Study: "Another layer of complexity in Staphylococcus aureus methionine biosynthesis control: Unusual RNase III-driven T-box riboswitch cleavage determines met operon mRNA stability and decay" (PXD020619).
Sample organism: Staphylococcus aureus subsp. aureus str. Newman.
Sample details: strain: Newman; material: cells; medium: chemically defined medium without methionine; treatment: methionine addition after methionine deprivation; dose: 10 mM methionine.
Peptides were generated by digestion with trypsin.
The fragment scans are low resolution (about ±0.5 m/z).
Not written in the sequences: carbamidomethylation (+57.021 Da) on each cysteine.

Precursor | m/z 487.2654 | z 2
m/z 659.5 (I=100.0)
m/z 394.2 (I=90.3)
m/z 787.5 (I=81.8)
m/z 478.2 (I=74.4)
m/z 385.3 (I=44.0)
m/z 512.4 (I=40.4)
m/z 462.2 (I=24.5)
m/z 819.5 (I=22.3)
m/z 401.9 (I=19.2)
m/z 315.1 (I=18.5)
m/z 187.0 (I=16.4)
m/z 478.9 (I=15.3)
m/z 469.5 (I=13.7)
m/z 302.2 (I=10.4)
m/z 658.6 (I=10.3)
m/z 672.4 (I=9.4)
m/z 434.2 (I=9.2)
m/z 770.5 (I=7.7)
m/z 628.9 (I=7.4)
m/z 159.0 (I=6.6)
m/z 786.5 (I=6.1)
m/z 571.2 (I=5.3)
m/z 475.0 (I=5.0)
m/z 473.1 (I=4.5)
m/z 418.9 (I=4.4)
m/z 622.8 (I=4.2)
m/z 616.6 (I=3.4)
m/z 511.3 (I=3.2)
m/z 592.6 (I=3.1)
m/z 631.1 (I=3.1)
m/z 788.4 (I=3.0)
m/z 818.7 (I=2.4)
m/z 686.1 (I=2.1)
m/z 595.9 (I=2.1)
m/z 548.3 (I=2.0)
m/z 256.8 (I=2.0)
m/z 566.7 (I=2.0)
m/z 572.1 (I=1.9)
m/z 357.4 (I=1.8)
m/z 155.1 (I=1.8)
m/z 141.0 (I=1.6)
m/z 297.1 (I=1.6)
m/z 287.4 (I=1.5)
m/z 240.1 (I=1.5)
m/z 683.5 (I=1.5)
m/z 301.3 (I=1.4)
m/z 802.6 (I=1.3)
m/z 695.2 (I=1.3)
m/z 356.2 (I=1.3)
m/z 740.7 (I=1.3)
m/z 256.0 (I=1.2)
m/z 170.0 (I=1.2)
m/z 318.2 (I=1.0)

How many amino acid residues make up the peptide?
The peptide has 8 residues.

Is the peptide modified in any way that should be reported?
Yes. Mods: a heavy SILAC label on K8.

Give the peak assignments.
155.1 is y1, 159.0 is a2, 187.0 is b2, 302.2 is y2, 315.1 is b3, 394.2 is y6²⁺, 434.2 is a4, 462.2 is b4, 478.2 is precursor-H2O²⁺, 512.4 is y4, 659.5 is y5, 672.4 is b6, 770.5 is y6-NH3, 787.5 is y6, 788.4 is y6 M+1, 819.5 is b7

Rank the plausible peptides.
GEQFPIFK(+8) (confidence 0.99)

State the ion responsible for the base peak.
That peak, m/z 659.5, is y5: the last 5 residues (FPIFK), charge 1+.

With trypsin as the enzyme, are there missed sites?
None present.